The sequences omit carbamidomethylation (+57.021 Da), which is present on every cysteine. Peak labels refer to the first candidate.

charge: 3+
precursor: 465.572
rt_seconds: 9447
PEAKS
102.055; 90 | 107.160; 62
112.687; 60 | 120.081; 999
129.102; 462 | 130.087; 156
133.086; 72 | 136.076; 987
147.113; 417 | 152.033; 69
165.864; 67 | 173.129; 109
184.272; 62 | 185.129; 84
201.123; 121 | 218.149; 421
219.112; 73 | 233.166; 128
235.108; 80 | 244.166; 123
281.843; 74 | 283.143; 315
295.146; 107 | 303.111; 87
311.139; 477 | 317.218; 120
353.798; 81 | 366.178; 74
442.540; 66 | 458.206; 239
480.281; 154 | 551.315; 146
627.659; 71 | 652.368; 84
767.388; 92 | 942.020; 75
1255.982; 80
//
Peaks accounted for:
m/z 147.113: y1 +K
m/z 218.149: y2 +A
m/z 317.218: y3 +V
m/z 480.281: y4 +Y
m/z 551.315: y5 +A
m/z 652.368: y6 +T
m/z 767.388: y7 +D
m/z 311.139: b2 +YF
m/z 458.206: b3 +F
m/z 129.102: y1-H2O
m/z 130.087: y1-NH3
m/z 201.123: y2-NH3
m/z 283.143: a2
m/z 219.112: internal FA
m/z 235.108: internal AY
m/z 295.146: internal FF
m/z 366.178: internal FFA
m/z 120.081: immonium F
m/z 136.076: immonium Y
Proposed peptide: YFFAVDTAYVAK, near certain, 99%
Modifications: none
Matched intensity: 79%
Backbone bonds with an ion: 9 of 11
Protein's organism: Homo sapiens
Neutral mass: 1393.694 Da
Order not shown by the fragments: Y1-F2, A4-V5

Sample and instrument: Sample species: Homo sapiens. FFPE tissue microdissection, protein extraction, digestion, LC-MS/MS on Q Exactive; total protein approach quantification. Digestion of the proteins employed trypsin. Ion dissociation was performed by HCD.